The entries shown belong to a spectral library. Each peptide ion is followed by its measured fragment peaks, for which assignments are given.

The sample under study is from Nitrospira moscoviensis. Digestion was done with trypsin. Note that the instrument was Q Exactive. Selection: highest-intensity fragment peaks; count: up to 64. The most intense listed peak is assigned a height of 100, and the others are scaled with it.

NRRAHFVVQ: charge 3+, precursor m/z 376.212
pic 84.045 / 65 [immonium Q-NH3]
pic 84.082 / 76
pic 85.029 / 4
pic 86.097 / 68
pic 97.065 / 11
pic 99.081 / 4
pic 101.071 / 19 [immonium Q]
pic 102.056 / 14
pic 110.072 / 17 [immonium H]
pic 112.087 / 7 [immonium R-NH3]
pic 115.076 / 10
pic 115.087 / 5
pic 120.081 / 42 [immonium F]
pic 123.081 / 5
pic 125.060 / 5
pic 127.076 / 5 [b2-H2O++]
pic 129.103 / 82
pic 130.050 / 100 [y1-NH3]
pic 130.087 / 31
pic 136.076 / 18
pic 143.071 / 6
pic 147.077 / 70 [y1]
pic 147.113 / 47
pic 157.133 / 11
pic 169.086 / 4
pic 171.065 / 5
pic 185.081 / 8
pic 212.013 / 5
pic 219.150 / 5
pic 226.118 / 7
pic 229.118 / 6 [y2-NH3]
pic 230.023 / 7
pic 246.146 / 5 [y2]
pic 253.167 / 6
pic 256.040 / 4
pic 262.140 / 26
pic 285.168 / 8
pic 291.053 / 4
pic 295.668 / 6
pic 304.182 / 7
pic 309.665 / 13 [b5-NH3++]
pic 310.182 / 12
pic 318.178 / 31 [b5++]
pic 344.743 / 4
pic 369.202 / 11
pic 369.710 / 7
pic 383.198 / 12 [b6-NH3++]
pic 391.221 / 6
pic 391.713 / 61 [b6++]
pic 407.238 / 4
pic 418.737 / 12
pic 426.750 / 3
pic 427.249 / 97 [b3]
pic 432.240 / 4 [b7-H2O++]
pic 432.735 / 8 [b7-NH3++]
pic 435.265 / 12
pic 440.755 / 12
pic 441.247 / 52 [b7++]
pic 476.785 / 23
pic 490.781 / 6 [b8++]
pic 610.332 / 5
pic 618.324 / 9 [b5-NH3]
pic 723.417 / 4
pic 797.291 / 5
Chance of being right: 0.95

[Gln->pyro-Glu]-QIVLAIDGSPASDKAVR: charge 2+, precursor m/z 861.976
pic 120.081 / 7
pic 129.103 / 12
pic 130.086 / 4
pic 136.076 / 7
pic 141.102 / 2 [internal PA-CO]
pic 147.113 / 2
pic 157.134 / 9 [internal LA-CO]
pic 169.097 / 3 [internal PA]
pic 175.120 / 17 [y1]
pic 185.129 / 11 [internal LA]
pic 185.165 / 4 [internal IV-CO]
pic 197.129 / 4 [a2]
pic 200.103 / 2
pic 213.160 / 4 [internal IV]
pic 216.098 / 3
pic 229.118 / 3 [internal ID]
pic 231.114 / 2
pic 274.188 / 3 [y2]
pic 284.197 / 4 [internal VLA]
pic 296.197 / 11 [a3]
pic 300.157 / 4 [internal AID]
pic 324.192 / 75 [b3]
pic 327.167 / 2
pic 345.225 / 7 [y3]
pic 357.178 / 3 [internal AIDG]
pic 403.232 / 3
pic 409.226 / 2
pic 409.281 / 32 [a4]
pic 413.239 / 4 [internal LAID]
pic 422.240 / 7 [y8++]
pic 437.277 / 100 [b4]
pic 444.213 / 3
pic 473.321 / 34 [y4]
pic 494.267 / 5 [y10++]
pic 499.253 / 3 [internal PASDK]
pic 508.314 / 52 [b5]
pic 534.234 / 4
pic 551.781 / 4 [y11++]
pic 608.325 / 4 [y12++]
pic 621.401 / 2 [b6]
pic 643.834 / 2 [y13++]
pic 669.367 / 3
pic 675.378 / 6 [y6]
pic 700.384 / 2 [y14++]
pic 746.418 / 4 [y7]
pic 762.350 / 3
pic 826.452 / 4 [y8-NH3]
pic 843.470 / 54 [y8]
pic 912.487 / 3 [y9-H2O]
pic 930.503 / 11 [y9]
pic 969.522 / 3 [y10-H2O]
pic 970.509 / 3
pic 987.524 / 55 [y10]
pic 1059.589 / 2
pic 1060.586 / 3
pic 1084.534 / 6 [y11-H2O]
pic 1085.535 / 7 [y11-NH3]
pic 1102.551 / 68 [y11]
pic 1197.627 / 4 [y12-H2O]
pic 1215.638 / 32 [y12]
pic 1268.666 / 3 [y13-H2O]
pic 1286.674 / 24 [y13]
pic 1399.756 / 2 [y14]
pic 1400.757 / 3 [y14 isotope]
Chance of being right: 0.99

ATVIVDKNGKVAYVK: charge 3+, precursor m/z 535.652
pic 120.081 / 28
pic 123.080 / 5
pic 127.087 / 8
pic 129.103 / 88 [y1-H2O]
pic 130.087 / 29 [y1-NH3]
pic 136.076 / 27 [immonium Y]
pic 143.118 / 5
pic 145.098 / 36 [a2]
pic 147.113 / 43 [y1]
pic 149.045 / 12
pic 155.082 / 13 [b2-H2O]
pic 166.061 / 6
pic 167.056 / 22
pic 171.113 / 4
pic 173.093 / 34 [b2]
pic 173.129 / 32
pic 175.119 / 15
pic 183.113 / 6
pic 185.165 / 69
pic 201.124 / 12
pic 211.181 / 10
pic 213.160 / 31
pic 221.084 / 4
pic 223.064 / 6
pic 225.043 / 4
pic 226.119 / 13
pic 226.156 / 5
pic 235.108 / 4
pic 237.136 / 8
pic 239.095 / 13
pic 244.129 / 10
pic 246.181 / 20 [y2]
pic 254.150 / 46 [b3-H2O]
pic 272.161 / 7 [b3]
pic 281.052 / 6
pic 283.144 / 4
pic 299.062 / 100
pic 334.178 / 5 [internal VAY]
pic 344.977 / 10
pic 359.029 / 14
pic 409.249 / 7 [y3]
pic 415.038 / 29
pic 480.284 / 9 [y4]
pic 503.806 / 11 [y9++]
pic 561.322 / 17 [y10++]
pic 579.353 / 10 [y5]
pic 600.383 / 8
pic 610.855 / 21 [y11++]
pic 642.360 / 4
pic 658.889 / 4 [y12-NH3++]
pic 667.397 / 17 [y12++]
pic 672.403 / 6
pic 703.401 / 4
pic 716.934 / 4 [y13++]
pic 743.445 / 8
pic 764.466 / 10 [y7]
pic 832.434 / 9
pic 861.493 / 4 [y8-NH3]
pic 878.512 / 19 [y8]
pic 975.527 / 15
pic 1006.606 / 6 [y9]
pic 1074.592 / 5
pic 1121.634 / 10 [y10]
pic 1220.709 / 4 [y11]
Chance of being right: 0.99

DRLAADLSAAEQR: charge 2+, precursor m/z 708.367
pic 101.072 / 17 [immonium Q]
pic 102.056 / 12 [immonium E]
pic 110.072 / 27
pic 117.586 / 10
pic 120.082 / 28
pic 129.103 / 100
pic 130.087 / 13
pic 136.076 / 35
pic 143.118 / 10
pic 153.580 / 10
pic 155.464 / 8
pic 158.093 / 14 [y1-NH3]
pic 161.353 / 7
pic 175.120 / 54 [y1]
pic 183.113 / 10
pic 186.123 / 8
pic 197.130 / 8
pic 200.139 / 9
pic 244.166 / 24
pic 255.108 / 40 [b2-NH3]
pic 258.110 / 10 [internal EQ]
pic 261.157 / 8
pic 272.135 / 11 [b2]
pic 284.320 / 9
pic 286.151 / 17 [y2-NH3]
pic 303.178 / 59 [y2]
pic 368.195 / 14 [b3-NH3]
pic 526.226 / 11
pic 642.319 / 43 [b6]
pic 650.852 / 55 [y12++]
pic 661.332 / 11 [y6]
pic 699.855 / 21 [p-NH3++]
pic 774.410 / 48 [y7]
pic 799.935 / 15
pic 801.441 / 9
pic 823.463 / 11
pic 889.434 / 13 [y8]
pic 913.471 / 12 [b9]
pic 960.476 / 19 [y9]
pic 984.511 / 15 [b10]
pic 998.515 / 10
pic 1031.504 / 16 [y10]
pic 1032.481 / 11
pic 1113.537 / 28 [b11]
pic 1126.580 / 10 [y11-H2O]
pic 1144.582 / 19 [y11]
Chance of being right: 0.99

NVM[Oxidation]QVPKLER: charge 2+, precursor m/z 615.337
pic 85.361 / 10
pic 86.097 / 74 [immonium L/I]
pic 87.595 / 11
pic 110.072 / 24
pic 117.587 / 13
pic 123.081 / 56
pic 129.103 / 44
pic 141.103 / 25
pic 153.581 / 13
pic 158.093 / 17 [y1-NH3]
pic 165.070 / 12
pic 175.119 / 70 [y1]
pic 183.101 / 15
pic 183.150 / 12
pic 186.124 / 79 [a2]
pic 209.040 / 18
pic 214.119 / 33 [b2]
pic 229.120 / 22
pic 243.580 / 12
pic 257.162 / 22
pic 276.102 / 26 [internal M[Oxidation]Q]
pic 280.129 / 22
pic 292.271 / 14
pic 301.014 / 16
pic 303.807 / 10
pic 314.044 / 12
pic 342.203 / 27
pic 359.087 / 22
pic 361.158 / 12 [b3]
pic 375.172 / 21 [internal VM[Oxidation]Q]
pic 499.432 / 14
pic 500.356 / 41
pic 508.241 / 12
pic 519.989 / 11
pic 531.305 / 16
pic 642.396 / 100 [y5]
pic 741.462 / 21 [y6]
pic 869.514 / 24 [y7]
pic 952.549 / 40
Chance of being right: 0.99